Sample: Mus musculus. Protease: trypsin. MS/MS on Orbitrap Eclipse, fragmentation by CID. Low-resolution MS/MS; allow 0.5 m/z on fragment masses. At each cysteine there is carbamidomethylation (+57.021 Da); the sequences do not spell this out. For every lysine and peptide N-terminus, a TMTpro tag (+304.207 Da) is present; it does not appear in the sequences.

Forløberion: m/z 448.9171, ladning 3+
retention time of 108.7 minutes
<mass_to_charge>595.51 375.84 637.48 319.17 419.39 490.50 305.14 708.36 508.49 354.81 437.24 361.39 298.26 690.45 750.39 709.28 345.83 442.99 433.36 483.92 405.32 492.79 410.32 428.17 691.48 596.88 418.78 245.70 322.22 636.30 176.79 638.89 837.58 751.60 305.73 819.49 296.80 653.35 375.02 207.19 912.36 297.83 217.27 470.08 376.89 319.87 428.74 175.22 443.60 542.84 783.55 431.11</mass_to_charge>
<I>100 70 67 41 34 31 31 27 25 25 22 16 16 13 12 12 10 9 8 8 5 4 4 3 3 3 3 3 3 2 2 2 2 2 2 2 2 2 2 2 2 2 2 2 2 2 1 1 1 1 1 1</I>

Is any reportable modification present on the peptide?
Nope.

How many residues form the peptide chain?
The peptide is 8 residues long.

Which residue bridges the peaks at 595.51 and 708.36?
The gap is 112.85, which matches leucine or isoleucine (L/I), residue mass 113.08.

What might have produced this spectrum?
{"QGFLSFWR": "confident"}

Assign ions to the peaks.
298.26 y4++; 345.83 y5-H2O++; 354.81 y5++; 361.39 y2; 375.84 b4++; 405.32 a1; 410.32 b5-H2O++; 419.39 b5++; 433.36 b1; 442.99 prec-H2O+++; 483.92 b6-H2O++; 490.50 b2; 492.79 b6++; 508.49 y3; 595.51 y4; 637.48 b3; 690.45 y5-H2O; 691.48 y5-H2O 13C; 708.36 y5; 709.28 y5 13C; 750.39 b4; 837.58 b5

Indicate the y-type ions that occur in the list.
y2, y3, y4 and y5.

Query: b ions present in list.
b1, b2, b3, b4, b5 and b6.